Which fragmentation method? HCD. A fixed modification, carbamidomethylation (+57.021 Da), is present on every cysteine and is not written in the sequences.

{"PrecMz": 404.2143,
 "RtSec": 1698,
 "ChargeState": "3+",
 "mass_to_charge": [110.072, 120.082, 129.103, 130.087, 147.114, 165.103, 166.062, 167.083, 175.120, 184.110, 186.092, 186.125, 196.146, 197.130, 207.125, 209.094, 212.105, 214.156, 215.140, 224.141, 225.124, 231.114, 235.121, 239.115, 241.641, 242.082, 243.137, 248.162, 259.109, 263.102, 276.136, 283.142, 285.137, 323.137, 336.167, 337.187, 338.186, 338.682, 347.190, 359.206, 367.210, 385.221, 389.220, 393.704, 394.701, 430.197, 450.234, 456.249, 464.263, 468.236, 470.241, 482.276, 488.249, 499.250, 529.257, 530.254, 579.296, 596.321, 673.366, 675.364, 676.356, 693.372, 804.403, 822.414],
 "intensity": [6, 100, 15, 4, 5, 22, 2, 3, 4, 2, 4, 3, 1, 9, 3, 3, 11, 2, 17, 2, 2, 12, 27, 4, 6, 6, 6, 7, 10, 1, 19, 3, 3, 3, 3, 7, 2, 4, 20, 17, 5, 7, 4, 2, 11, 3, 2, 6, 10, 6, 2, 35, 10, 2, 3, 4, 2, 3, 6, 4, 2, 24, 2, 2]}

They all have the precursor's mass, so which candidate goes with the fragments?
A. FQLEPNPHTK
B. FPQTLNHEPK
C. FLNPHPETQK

Option A. The b and y ion matches total 11 for A, 1 for B and 1 for C.

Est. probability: 99%
Annotated peaks: [(110.072, "imm. H"), (120.082, "imm. F"), (129.103, "y1-H2O"), (130.087, "y1-NH3"), (147.114, "y1"), (184.110, "y3-H2O²⁺"), (207.125, "int. PH-CO"), (212.105, "int. PN"), (215.140, "int. LE-CO"), (225.124, "int. LE-H2O"), (235.121, "int. PH"), (239.115, "int. HT"), (241.641, "y4²⁺"), (243.137, "int. LE"), (248.162, "y2"), (259.109, "b2-NH3"), (276.136, "b2"), (336.167, "int. PHT"), (338.186, "y6-H2O²⁺"), (347.190, "y6²⁺"), (367.210, "y3-H2O"), (385.221, "y3"), (389.220, "b3"), (464.263, "y4-H2O"), (482.276, "y4"), (579.296, "y5-NH3"), (596.321, "y5"), (675.364, "y6-H2O"), (693.372, "y6"), (804.403, "y7-H2O"), (822.414, "y7")]